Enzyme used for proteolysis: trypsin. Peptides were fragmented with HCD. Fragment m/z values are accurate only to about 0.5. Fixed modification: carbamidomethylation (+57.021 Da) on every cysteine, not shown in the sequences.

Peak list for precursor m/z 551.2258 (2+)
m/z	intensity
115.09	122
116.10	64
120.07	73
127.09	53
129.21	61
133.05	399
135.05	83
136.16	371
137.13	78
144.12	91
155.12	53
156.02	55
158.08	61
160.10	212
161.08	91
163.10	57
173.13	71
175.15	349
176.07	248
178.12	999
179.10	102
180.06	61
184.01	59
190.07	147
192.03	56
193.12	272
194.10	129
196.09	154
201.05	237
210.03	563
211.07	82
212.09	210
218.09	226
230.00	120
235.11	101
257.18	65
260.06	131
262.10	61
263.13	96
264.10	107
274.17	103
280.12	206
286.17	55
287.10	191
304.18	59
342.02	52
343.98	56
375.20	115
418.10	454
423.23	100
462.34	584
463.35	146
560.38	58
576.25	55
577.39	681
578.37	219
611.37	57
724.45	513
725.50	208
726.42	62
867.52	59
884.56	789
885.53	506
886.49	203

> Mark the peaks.
mz,ion
120.07,immonium F
158.08,y1-NH3
175.15,y1
190.07,a2
218.09,b2
257.18,y2-NH3
274.17,y2
375.20,y3
462.34,y4
463.35,y4 13C
560.38,y5-NH3
577.39,y5
578.37,y5 13C
724.45,y6
725.50,y6 13C
867.52,y7-NH3
884.56,y7
885.53,y7 13C

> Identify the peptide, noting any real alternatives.
GCCFDSTVR (prob. 0.99)

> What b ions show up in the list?
b2.

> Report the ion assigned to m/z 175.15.
At m/z 175.15: y1, corresponding to the last residue (R), charge 1+.

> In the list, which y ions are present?
y1, y2, y3, y4, y5, y6 and y7.